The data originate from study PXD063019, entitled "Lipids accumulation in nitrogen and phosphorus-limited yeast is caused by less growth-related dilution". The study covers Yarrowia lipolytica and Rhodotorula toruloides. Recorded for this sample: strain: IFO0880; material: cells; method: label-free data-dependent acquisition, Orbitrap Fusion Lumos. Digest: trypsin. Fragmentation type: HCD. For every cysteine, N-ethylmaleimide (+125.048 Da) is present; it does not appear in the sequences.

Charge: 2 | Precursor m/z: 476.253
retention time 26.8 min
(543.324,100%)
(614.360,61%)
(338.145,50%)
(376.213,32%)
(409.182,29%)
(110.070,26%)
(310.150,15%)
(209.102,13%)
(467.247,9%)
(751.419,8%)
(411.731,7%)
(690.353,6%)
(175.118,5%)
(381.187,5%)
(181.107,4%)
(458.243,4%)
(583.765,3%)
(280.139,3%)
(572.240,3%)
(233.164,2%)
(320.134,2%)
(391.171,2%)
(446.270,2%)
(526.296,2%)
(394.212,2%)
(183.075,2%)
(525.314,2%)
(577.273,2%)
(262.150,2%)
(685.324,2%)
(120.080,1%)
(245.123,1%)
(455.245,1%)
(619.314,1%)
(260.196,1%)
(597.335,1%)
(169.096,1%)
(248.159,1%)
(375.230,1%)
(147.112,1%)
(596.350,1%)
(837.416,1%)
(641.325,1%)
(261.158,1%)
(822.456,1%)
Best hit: [Acetyl]-SAHAPALSR
Confidence: 0.99
Molecular formula: C40H66N14O13; Monoisotopic mass: 950.4934 Da; Matched intensity: 94%; Backbone bonds with an ion: 8 of 8; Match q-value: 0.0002; Organism: Rhodotorula toruloides; Order not shown by the fragments: none
Identified fragments:
110.07: imm(H)
169.10: int(AP)
175.12: y1
181.11: int(AH-CO)
183.08: b2-H2O
209.10: int(AH)
245.12: y2-NH3
262.15: y2
280.14: int(AHA)
310.15: a3
320.13: b3-H2O
338.15: b3
375.23: y3
376.21: y7^2
381.19: a4
391.17: b4-H2O
409.18: b4
411.73: y8^2
446.27: y4
467.25: p-H2O^2
525.31: y5-H2O
526.30: y5-NH3
543.32: y5
577.27: b6
596.35: y6-H2O
597.34: y6-NH3
614.36: y6
690.35: b7
751.42: y7
822.46: y8